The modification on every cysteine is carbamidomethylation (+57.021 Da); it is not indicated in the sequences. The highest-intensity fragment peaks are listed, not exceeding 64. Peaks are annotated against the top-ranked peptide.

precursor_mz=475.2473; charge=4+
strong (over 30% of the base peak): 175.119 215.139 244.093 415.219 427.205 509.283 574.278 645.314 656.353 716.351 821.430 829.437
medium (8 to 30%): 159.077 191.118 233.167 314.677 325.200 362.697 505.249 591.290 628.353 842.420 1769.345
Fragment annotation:
- y(1) +R, 175.119
- y(3) +HD, 427.205
- y(4) +F, 574.278
- y(5) +A, 645.314
- y(6) +A, 716.351
- y(7) +L, 829.437
- y(7) 2+, 415.219
- b(3) +APR, 325.200
- b(5) +PS, 509.283
- b(6) +F, 656.353
- b(8) +AD, 842.420
- DQ internal, 244.093
Rank 1: APRPSFADQVLAAFHDR
Chance of being right: 99%
PTMs: none; Chemical formula: C85H128N26O24; Monoisotopic mass: 1896.9595 Da; Error: +0.3 ppm; Explained intensity: 66%; Bond coverage: 10 of 16; Source protein: Transcriptional regulator, LysR family (catM, Q1LDN4); Protein's organism: Cupriavidus metallidurans; Residues whose order the peaks leave open: A1-R3, P4-S5, A7-D8, Q9-V10, H15-D16

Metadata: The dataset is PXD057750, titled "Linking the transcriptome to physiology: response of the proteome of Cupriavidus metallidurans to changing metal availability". The sample analysed here came from Cupriavidus metallidurans CH34. Sample details: medium: Tris-buffered mineral salt medium with sodium gluconate. The enzyme used for digestion was trypsin. Precursors were fragmented using HCD; instrument: Orbitrap Exploris 480.